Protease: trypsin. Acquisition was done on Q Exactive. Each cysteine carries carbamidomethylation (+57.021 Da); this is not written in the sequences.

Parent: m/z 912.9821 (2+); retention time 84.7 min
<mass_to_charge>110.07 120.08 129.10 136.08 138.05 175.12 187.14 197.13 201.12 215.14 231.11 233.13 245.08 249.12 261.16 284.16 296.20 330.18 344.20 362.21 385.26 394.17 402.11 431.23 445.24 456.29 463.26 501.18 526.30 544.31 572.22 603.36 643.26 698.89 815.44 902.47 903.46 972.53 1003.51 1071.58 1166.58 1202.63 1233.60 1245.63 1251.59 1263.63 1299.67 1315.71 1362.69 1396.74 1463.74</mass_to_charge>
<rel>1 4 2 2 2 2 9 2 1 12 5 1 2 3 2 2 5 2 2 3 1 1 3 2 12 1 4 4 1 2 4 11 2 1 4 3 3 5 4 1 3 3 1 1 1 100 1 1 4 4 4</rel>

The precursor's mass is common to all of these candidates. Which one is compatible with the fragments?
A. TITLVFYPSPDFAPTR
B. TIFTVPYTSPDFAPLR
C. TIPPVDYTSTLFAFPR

TIFTVPYTSPDFAPLR, labeled B.

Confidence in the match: confident, 99%
Annotation:
  1263.63 y11+
  445.24 b4-H2O+
  215.14 b2+
  603.36 y5+
  187.14 a2+
  231.11 internal FT-H2O
  1003.51 y9+
  815.44 y7+
  1463.74 y13+
  463.26 b4+
  1362.69 y12+
  120.08 imm. F
  1166.58 y10+
  362.21 b3+
  902.47 y8+
  249.12 internal FT
  197.13 b2-H2O+
  175.12 y1+
  344.20 b3-H2O+
  544.31 b5-H2O+
  136.08 imm. Y
  261.16 internal IF
  1245.63 y11-H2O+
  456.29 y4+
  385.26 y3+
  201.12 internal TV